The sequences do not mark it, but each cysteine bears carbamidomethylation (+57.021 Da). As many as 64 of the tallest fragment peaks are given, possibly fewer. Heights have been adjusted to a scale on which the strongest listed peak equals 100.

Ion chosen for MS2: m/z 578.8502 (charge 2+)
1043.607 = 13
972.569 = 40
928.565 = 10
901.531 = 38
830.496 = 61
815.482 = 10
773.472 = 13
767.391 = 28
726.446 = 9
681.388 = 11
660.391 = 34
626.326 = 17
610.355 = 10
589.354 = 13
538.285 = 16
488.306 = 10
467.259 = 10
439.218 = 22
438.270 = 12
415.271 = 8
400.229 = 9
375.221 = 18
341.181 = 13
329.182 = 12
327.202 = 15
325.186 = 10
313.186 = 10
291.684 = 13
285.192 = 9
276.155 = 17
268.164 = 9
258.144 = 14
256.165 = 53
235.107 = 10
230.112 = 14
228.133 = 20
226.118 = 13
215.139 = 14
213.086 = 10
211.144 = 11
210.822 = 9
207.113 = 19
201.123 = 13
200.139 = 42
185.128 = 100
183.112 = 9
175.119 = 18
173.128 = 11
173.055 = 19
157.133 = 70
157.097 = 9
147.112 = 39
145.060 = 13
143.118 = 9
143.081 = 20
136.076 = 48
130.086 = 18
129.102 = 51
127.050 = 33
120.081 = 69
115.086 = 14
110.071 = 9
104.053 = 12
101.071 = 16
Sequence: LAAAGLATIVEK (prob. 99%)
PTMs: none; Chemical formula: C52H93N13O16; Theoretical neutral mass: 1155.6863 Da; Mass error: -0.4 ppm; Intensity explained: 50%; Bonds covered: 11 of 11; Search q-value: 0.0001; From protein: Phosphotransferase (LOC116303537, A0A6P8IPZ0); Position in protein: 388-399; Order not fixed by the main ion series: none
Ion assignments:
m/z 185.128: b2
m/z 157.133: a2
m/z 830.496: y8
m/z 256.165: b3
m/z 129.102: y1-H2O
m/z 972.569: y10
m/z 147.112: y1
m/z 901.531: y9
m/z 660.391: y6
m/z 143.081: int AA
m/z 130.086: y1-NH3
m/z 375.221: y3
m/z 276.155: y2
m/z 327.202: b4
m/z 258.144: y2-H2O
m/z 115.086: int AA-CO
m/z 215.139: int TI
m/z 589.354: y5
m/z 1043.607: y11
m/z 773.472: y7
m/z 313.186: int AAGL
m/z 488.306: y4

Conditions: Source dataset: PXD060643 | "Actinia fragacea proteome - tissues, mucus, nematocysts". This one is from Actinia fragacea. Recorded for this sample: material: nematocysts; extract: SDT buffer protein extract, trypsin digest. The digesting enzyme was trypsin. Note that the instrument was Q Exactive HF.